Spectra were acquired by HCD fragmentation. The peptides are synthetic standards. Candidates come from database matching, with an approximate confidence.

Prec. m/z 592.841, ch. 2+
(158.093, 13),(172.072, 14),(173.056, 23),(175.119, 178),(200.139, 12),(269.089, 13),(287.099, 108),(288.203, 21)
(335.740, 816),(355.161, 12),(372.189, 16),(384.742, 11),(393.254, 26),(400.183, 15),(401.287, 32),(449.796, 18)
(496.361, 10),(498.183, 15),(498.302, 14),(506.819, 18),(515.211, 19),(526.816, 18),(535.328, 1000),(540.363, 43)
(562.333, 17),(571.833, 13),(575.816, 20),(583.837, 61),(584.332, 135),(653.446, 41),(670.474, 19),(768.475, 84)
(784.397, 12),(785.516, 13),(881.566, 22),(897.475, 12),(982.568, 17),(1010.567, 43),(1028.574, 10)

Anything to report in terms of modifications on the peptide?
No, none.

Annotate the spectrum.
175.119 (y1), 288.203 (y2), 401.287 (y3), 670.474 (y5), 335.740 (y5^2), 393.254 (y6^2), 449.796 (y7^2), 506.819 (y8^2), 535.328 (y9^2), 173.056 (b2), 287.099 (b3), 400.183 (b4), 515.211 (b5), 784.397 (b7), 897.475 (b8), 1010.567 (b9), 158.093 (y1-NH3), 540.363 (y4-NH3), 653.446 (y5-NH3), 768.475 (y6-NH3), 384.742 (y6-NH3^2), 881.566 (y7-NH3), 498.302 (y8-NH3^2), 526.816 (y9-NH3^2), 269.089 (b3-H2O), 498.183 (b5-NH3), 372.189 (a4), 982.568 (a9), 583.837 (prec-H2O^2), 584.332 (prec-NH3^2), 172.072 (int(GN)), 496.361 (int(IRIL))

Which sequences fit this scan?
DGNIDIRILR
Certainty: 99%
Not ruled out: none

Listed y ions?
y1, y2, y3, y5, y6, y7, y8 and y9.

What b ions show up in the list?
b2, b3, b4, b5, b7, b8 and b9.